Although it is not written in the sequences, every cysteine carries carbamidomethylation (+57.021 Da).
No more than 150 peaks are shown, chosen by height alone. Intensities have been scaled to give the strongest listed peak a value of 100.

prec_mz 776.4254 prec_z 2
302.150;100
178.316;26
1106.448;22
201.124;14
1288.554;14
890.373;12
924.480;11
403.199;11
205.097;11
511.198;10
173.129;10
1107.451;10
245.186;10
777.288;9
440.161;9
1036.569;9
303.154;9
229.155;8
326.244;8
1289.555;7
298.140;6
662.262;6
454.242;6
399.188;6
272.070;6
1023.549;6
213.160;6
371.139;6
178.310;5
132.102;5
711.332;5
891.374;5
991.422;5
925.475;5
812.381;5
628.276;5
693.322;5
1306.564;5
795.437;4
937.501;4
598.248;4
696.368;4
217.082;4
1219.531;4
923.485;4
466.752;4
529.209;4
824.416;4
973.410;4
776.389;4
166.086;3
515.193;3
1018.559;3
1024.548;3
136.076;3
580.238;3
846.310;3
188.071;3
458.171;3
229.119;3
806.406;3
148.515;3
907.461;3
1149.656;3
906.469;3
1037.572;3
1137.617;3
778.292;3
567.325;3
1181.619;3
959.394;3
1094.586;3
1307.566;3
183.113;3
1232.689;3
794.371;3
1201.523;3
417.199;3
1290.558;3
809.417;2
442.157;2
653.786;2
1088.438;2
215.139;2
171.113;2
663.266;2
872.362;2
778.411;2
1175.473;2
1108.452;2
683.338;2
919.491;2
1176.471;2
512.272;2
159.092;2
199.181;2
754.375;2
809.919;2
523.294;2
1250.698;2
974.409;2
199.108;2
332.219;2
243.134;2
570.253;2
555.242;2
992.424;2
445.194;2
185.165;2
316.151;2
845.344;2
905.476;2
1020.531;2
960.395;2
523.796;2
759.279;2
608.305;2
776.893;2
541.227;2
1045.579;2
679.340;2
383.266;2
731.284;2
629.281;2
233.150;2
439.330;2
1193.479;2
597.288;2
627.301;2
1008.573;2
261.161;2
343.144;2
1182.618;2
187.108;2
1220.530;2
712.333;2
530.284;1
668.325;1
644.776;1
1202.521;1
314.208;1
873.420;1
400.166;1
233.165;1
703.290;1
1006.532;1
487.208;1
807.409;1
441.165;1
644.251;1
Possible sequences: {"LVLIGGPDDGVITPW": "99%"}
Formula: C73H114N16O21
Precursor mass error: +1.2 ppm
Explained intensity: 27%
Species: Homo sapiens
Measured neutral mass: 1550.836 Da
Order not shown by the fragments: L1-V2, G5-G10
Marked peaks: y2+ = 302.150, y3+ = 403.199, y1+ = 205.097, b11+ = 1036.569, y2+ isotope = 303.154, b3+ = 326.244, b2+ = 213.160, b10+ = 937.501, b11-H2O+ = 1018.559, b12+ = 1149.656, b11+ isotope = 1037.572, b13-H2O+ = 1232.689, b10-H2O+ = 919.491, imm(W) = 159.092, b13+ = 1250.698, a2+ = 185.165, int(VLIG) = 383.266, b4+ = 439.330, int(PDDGVI) = 597.288, a11+ = 1008.573, int(VIT) = 314.208

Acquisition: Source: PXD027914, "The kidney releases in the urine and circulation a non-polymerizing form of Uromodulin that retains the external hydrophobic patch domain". The biological material was derived from Homo sapiens. Sample details: method: Orbitrap Fusion Lumos, chymotrypsin digest, EThcD. Protein cleavage by chymotrypsin. Spectra were acquired by HCD fragmentation.